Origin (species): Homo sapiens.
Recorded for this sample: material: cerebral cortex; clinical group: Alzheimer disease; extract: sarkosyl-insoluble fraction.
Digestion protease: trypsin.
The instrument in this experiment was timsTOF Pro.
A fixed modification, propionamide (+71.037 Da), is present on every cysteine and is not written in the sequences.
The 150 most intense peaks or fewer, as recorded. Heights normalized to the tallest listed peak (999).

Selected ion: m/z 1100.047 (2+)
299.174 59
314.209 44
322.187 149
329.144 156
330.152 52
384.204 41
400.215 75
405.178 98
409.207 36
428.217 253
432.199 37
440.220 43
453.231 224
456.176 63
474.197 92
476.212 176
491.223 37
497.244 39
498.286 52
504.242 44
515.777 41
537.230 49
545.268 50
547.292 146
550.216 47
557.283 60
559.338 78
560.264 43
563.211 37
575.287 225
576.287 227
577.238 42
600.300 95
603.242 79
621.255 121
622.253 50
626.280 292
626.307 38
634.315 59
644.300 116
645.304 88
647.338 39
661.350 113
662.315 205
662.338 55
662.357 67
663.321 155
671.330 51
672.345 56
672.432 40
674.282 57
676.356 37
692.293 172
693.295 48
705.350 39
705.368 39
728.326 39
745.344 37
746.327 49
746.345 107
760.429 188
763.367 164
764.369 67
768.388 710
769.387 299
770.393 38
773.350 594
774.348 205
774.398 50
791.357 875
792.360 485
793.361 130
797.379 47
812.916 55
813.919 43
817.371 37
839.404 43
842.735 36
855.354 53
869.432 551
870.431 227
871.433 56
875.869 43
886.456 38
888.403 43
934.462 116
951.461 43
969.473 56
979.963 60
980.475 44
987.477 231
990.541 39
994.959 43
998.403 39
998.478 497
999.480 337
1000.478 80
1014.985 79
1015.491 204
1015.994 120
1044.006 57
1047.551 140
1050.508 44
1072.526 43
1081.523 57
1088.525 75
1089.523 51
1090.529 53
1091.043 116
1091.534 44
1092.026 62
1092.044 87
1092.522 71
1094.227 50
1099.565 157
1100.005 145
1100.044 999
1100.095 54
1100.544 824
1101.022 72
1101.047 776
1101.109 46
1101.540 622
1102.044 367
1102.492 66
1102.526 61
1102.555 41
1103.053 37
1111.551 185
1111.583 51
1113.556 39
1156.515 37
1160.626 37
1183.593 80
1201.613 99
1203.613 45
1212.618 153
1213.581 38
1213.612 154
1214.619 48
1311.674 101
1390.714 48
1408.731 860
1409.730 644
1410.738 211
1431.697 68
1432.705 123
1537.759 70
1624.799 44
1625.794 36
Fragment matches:
* 322.187 = y2
* 453.231 = y3
* 600.300 = y4
* 671.330 = y5
* 768.388 = y6
* 869.432 = y7
* 998.478 = y8
* 1111.551 = y9
* 1212.618 = y10
* 1311.674 = y11
* 1408.731 = y12
* 1537.759 = y13
* 1624.799 = y14
* 812.916 = y14++
* 886.456 = y15++
* 1014.985 = y18++
* 299.174 = b4
* 428.217 = b5
* 575.287 = b6
* 662.315 = b7
* 791.357 = b8
* 888.403 = b9
* 987.477 = b10
* 1088.525 = b11
* 1201.613 = b12
* 1431.697 = b14
* 647.338 = y11-H2O++
* 1390.714 = y12-H2O
* 557.283 = b6-H2O
* 644.300 = b7-H2O
* 773.350 = b8-H2O
* 969.473 = b10-H2O
* 1183.593 = b12-H2O
* 547.292 = a6
* 763.367 = a8
* 1091.043 = precursor-H2O++
* 1100.044 = precursor++
* 314.209 = internal VTL
* 405.178 = internal AGEF
* 645.304 = b7-H2O M+1
* 663.321 = b7 M+1
* 764.369 = a8 M+1
* 769.387 = y6 M+1
* 770.393 = y6 M+2
* 774.348 = b8-H2O M+1
* 792.360 = b8 M+1
* 793.361 = b8 M+2
* 870.431 = y7 M+1
* 871.433 = y7 M+2
* 999.480 = y8 M+1
* 1000.478 = y8 M+2
* 1089.523 = b11 M+1
* 1090.529 = b11 M+2
* 1091.534 = b11 M+3
* 1100.544 = precursor++ M+1
* 1101.047 = precursor++ M+2
* 1101.540 = precursor++ M+3
* 1213.612 = y10 M+1
* 1214.619 = y10 M+2
* 1409.730 = y12 M+1
* 1410.738 = y12 M+2
* 1625.794 = y14 M+1
Candidate: AVAGEFSEPVTLETPAFMFR (99%)
Modified residues: none | Elemental formula: C101H151N23O30S | Calculated monoisotopic mass: 2198.0718 Da | Cleavages seen: 16 of 19 | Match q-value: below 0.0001 | Protein match: Fibronectin type III and SPRY domain-containing protein 1 (FSD1, Q9BTV5) | Position in protein: 252-271 | Organism: Homo sapiens